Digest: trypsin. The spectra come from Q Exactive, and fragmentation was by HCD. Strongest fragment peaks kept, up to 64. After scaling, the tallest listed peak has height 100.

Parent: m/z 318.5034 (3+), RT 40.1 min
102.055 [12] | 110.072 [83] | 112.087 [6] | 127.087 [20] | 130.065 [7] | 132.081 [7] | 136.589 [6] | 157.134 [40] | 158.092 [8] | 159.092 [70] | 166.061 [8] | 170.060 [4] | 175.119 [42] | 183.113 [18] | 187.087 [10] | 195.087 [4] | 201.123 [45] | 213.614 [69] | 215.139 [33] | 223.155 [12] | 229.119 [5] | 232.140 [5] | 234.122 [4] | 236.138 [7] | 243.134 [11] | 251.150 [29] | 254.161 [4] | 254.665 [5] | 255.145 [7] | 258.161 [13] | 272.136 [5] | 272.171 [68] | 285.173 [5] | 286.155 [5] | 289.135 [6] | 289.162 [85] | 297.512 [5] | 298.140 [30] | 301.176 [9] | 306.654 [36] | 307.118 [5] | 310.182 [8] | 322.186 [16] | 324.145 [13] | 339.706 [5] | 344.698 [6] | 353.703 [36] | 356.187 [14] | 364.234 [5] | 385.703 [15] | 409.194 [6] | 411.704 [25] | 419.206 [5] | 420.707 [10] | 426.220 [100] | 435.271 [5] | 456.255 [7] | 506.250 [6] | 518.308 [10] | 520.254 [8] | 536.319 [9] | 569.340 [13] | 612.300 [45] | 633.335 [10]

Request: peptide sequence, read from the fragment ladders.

Precursor m/z 318.5034 at 3+ works out to 952.488 Da neutral mass.

From a start of water plus a proton (19.018), the y ions read from the C-terminal end:
y1 175.119: +156.101 = R
y2 232.140: +57.021 = G
y3 289.162: +57.022 = G
y4 426.220: +137.058 = H
y5 612.300: +186.080 = W
Step from the final y ion to the whole peptide (MH+): 341.20 = unidentified residues

Partial sequence: [341.20]WHGGR.

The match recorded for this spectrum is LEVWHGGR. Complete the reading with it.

The gap of 341.20 is LEV, calculated 341.195.
Peptide mass: 952.488 Da (calculated).

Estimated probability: 0.99
Fragment assignments: 102.055 [E immonium], 110.072 [H immonium], 112.087 [R-NH3 immonium], 158.092 [y1-NH3], 159.092 [W immonium], 175.119 [y1], 195.087 [HG internal], 201.123 [EV-CO internal], 213.614 [y4++], 215.139 [a2], 229.119 [EV internal], 232.140 [y2], 243.134 [b2], 258.161 [VW-CO internal], 272.136 [y3-NH3], 286.155 [VW internal], 289.162 [y3], 298.140 [y5-NH3++], 306.654 [y5++], 324.145 [WH internal], 356.187 [y6++], 409.194 [y4-NH3], 411.704 [y7-H2O++], 420.707 [y7++], 426.220 [y4], 612.300 [y5]
Probably mixed in: AIHLTM(ox)PR, charge 3, m/z 318.84; its peaks: 272.171 [y2], 322.186 [b3], 419.206 [y3], 435.271 [b4], 520.254 [y4], 536.319 [b5], 633.335 [y5]